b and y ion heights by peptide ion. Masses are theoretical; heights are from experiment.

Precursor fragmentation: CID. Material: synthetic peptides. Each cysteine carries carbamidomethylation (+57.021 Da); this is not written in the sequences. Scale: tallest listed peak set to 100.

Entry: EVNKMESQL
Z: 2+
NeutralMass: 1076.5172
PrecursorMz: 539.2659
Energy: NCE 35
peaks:
229.1183(15) b2
236.1317(1) b4++
260.1605(11) y2
343.1612(4) b3
347.1925(100) y3
366.1733(1) b6++
368.1889(1) y6++
425.2104(6) y7++
471.2562(9) b4
473.7186(52) b8++
476.2351(31) y4
602.2966(10) b5
607.2756(28) y5
731.3392(47) b6
735.3705(13) y6
818.3713(13) b7
849.4135(42) y7
946.4299(14) b8
948.4819(1) y8

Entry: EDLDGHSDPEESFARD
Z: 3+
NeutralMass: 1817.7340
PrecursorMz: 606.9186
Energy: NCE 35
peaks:
181.0951(1) y3++
245.0768(11) b2
254.6293(2) y4++
290.1459(4) y2
298.1454(3) y5++
334.1377(2) b6++
358.1609(1) b3
361.1830(17) y3
362.6667(9) y6++
427.1880(4) y7++
435.1672(5) b8++
473.1878(18) b4
475.7143(29) y8++
483.6936(11) b9++
508.2514(26) y4
530.2093(6) b5
533.2278(12) y9++
548.2149(11) b10++
576.7438(14) y10++
595.2834(100) y5
612.7362(3) b11++
645.2733(3) y11++
656.2522(6) b12++
667.2682(4) b6
673.7840(9) y12++
724.3260(22) y6
731.2975(15) y13++
754.3002(3) b7
765.3050(9) b14++
787.8395(13) y14++
843.3555(15) b15++
845.3530(3) y15++
853.3687(7) y7
869.3271(9) b8
950.4214(4) y8
966.3799(3) b9
1065.4484(1) y9
1095.4225(1) b10
1152.4803(1) y10
1224.4651(1) b11
1289.5393(1) y11
1346.5608(1) y12

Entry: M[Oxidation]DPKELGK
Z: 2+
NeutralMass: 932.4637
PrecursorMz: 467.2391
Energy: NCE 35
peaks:
147.1128(3) y1
204.1343(5) y2
263.0696(37) b2
287.6816(1) y5++
309.1336(4) b5++
317.2183(17) y3
336.2080(33) y6++
360.1224(4) b3
393.7214(3) y7++
394.1864(2) b7++
488.2173(3) b4
574.3559(6) y5
617.2599(12) b5
671.4086(100) y6
730.3440(7) b6
786.4356(6) y7
787.3655(8) b7

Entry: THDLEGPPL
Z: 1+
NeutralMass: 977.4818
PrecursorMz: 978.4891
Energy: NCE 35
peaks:
326.2074(31) y3
354.1408(17) b3
383.2289(6) y4
467.2249(23) b4
512.2715(8) y5
596.2675(92) b5
625.3555(24) y6
653.2889(100) b6
740.3825(11) y7
750.3417(37) b7
847.3945(13) b8
877.4414(7) y8

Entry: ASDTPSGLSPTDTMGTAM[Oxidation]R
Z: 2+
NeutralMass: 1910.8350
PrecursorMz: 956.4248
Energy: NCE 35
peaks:
322.1544(2) y2
375.1510(5) b4
393.1915(3) y3
472.2038(1) b5
494.2391(2) y4
500.2153(1) y9++
551.2606(17) y5
559.2358(7) b6
592.2578(3) y11++
616.2573(2) b7
677.3105(1) y13++
682.3011(8) y6
729.3414(27) b8
769.3529(100) y15++
783.3488(16) y7
816.3734(26) b9
819.8767(11) y16++
877.3902(5) y17++
898.3757(9) y8
913.4261(6) b10
999.4234(3) y9
1014.4738(4) b11
1096.4762(89) y10
1129.5007(10) b12
1183.5082(93) y11
1230.5485(3) b13
1296.5923(6) y12
1353.6138(12) y13
1361.5890(11) b14
1418.6104(2) b15
1440.6458(4) y14
1519.6581(4) b16
1537.6985(14) y15
1590.6952(1) b17
1638.7462(1) y16
1737.7306(1) b18

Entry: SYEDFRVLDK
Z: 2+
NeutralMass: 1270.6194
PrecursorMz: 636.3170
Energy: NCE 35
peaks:
251.1026(28) b2
262.1397(28) y2
375.2238(12) y3
380.1452(8) b3
389.2345(20) y6++
399.6745(1) b6++
446.7480(16) y7++
449.2087(2) b7++
474.2922(16) y4
495.1722(19) b4
505.7507(1) b8++
511.2693(58) y8++
563.2642(1) b9++
592.8010(36) y9++
630.3933(10) y5
642.2406(1) b5
777.4617(97) y6
798.3417(25) b6
892.4887(61) y7
897.4101(27) b7
1010.4942(80) b8
1021.5313(70) y8
1125.5211(100) b9
1184.5946(1) y9